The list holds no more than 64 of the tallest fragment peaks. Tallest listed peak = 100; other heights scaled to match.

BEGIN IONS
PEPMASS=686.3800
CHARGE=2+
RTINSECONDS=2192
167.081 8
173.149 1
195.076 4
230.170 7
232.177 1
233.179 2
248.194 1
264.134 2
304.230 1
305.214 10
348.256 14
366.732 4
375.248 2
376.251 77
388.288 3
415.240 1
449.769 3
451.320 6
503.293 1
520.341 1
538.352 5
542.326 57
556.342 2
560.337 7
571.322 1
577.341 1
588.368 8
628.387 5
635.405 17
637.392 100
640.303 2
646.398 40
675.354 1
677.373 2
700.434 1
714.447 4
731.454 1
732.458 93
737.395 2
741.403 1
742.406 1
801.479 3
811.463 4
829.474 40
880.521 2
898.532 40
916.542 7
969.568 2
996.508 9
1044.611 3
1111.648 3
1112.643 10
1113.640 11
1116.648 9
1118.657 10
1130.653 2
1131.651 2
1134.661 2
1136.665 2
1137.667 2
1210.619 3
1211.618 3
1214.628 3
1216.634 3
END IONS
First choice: [+304.2071]-APS[+79.9663]PPSK[+304.2071], probability 99%
Mass error: -0.1 ppm; Explained intensity: 66%; Backbone bonds with an ion: 5 of 6; Neutral mass: 1370.745 Da; Residues the ladder does not order: P2-S3
Labelled peaks: 305.214 cleaved tag, 348.256 a1, 366.732 y4²⁺, 376.251 b1, 449.769 y6-H3PO4²⁺, 451.320 y1, 520.341 y2-H2O, 538.352 y2, 542.326 b3-H3PO4, 635.405 y3, 637.392 precursor-H3PO4²⁺, 640.303 b3, 677.373 precursor-H2O²⁺, 714.447 y4-H2O, 732.458 y4, 801.479 y5-H3PO4, 898.532 y6-H3PO4, 996.508 y6

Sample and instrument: The biological material was derived from Homo sapiens. Cleaved with trypsin. MS instrument: Orbitrap Ascend | fragmentation: HCD.